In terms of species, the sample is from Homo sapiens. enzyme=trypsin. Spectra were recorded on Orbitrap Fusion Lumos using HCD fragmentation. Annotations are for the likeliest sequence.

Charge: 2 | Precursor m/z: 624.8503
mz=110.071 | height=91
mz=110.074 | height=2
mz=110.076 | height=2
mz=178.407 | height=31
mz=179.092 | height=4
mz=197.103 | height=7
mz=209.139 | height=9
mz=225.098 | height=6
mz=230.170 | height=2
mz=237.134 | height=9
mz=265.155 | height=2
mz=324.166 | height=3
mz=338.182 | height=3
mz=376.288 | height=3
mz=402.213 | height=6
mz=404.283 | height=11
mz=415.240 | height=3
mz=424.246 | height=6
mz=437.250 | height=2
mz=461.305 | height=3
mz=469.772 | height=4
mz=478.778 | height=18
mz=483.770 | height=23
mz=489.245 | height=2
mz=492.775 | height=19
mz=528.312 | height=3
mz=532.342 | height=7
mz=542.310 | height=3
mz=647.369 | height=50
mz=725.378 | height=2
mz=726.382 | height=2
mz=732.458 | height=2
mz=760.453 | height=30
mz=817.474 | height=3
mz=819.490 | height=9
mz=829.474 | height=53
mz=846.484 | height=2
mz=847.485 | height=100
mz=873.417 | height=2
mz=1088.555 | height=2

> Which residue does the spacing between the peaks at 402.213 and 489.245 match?
Measured gap 87.032 versus residue mass 87.032: a match to serine (S).

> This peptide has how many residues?
A total of 9 residues.

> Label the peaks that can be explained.
110.071 = imm(H) | 197.103 = int. SH-CO | 209.139 = int. HV-CO | 225.098 = int. SH | 237.134 = int. HV | 265.155 = y(2) | 324.166 = int. SHV | 338.182 = int. LSH | 376.288 = a(1) | 402.213 = y(3) | 404.283 = b(1) | 437.250 = int. LSHV | 461.305 = b(2) | 483.770 = b(7)-H2O^2+ | 489.245 = y(4) | 492.775 = b(7)^2+ | 532.342 = b(3) | 542.310 = b(8)^2+ | 647.369 = b(4) | 732.458 = a(5) | 760.453 = b(5) | 819.490 = a(6) | 829.474 = b(6)-H2O | 847.485 = b(6)

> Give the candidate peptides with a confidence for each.
1. [TMTpro]-VGADLSHVF	confident, 99%

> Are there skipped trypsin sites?
There are none.

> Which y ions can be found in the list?
y2, y3 and y4.